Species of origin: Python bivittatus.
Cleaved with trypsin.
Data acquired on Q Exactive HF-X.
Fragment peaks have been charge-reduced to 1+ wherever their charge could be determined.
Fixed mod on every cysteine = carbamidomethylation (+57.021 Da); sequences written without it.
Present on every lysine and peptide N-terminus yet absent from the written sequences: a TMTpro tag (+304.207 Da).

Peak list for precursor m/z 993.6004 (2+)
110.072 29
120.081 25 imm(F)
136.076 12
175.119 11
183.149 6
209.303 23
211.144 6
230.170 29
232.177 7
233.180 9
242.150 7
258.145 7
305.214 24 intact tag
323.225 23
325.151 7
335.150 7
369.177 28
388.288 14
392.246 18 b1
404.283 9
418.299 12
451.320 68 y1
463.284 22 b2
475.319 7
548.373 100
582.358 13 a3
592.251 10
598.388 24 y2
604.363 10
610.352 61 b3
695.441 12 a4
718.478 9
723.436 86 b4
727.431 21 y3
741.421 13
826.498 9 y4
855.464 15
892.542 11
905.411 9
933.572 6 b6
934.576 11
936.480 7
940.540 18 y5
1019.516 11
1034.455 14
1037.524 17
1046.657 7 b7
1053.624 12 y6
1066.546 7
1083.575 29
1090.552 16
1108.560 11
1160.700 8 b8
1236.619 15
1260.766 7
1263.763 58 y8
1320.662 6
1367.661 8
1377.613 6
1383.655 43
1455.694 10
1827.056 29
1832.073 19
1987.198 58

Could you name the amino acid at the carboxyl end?
Lysine [K].

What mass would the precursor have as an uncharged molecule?
First m/z − 1.00728, then × 2: 1985.186 Da.

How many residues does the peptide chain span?
The peptide is 12 residues long.

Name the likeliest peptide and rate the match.
SAFLPLLNVEFK - 0.99

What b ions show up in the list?
b1, b2, b3, b4, b6, b7 and b8.

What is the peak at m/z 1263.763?
The m/z 1263.763 peak is y8, meaning the last 8 residues (PLLNVEFK), charge 1+.

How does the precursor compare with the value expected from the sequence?
From the calculated m/z, 993.5996, an error of +0.8 ppm follows.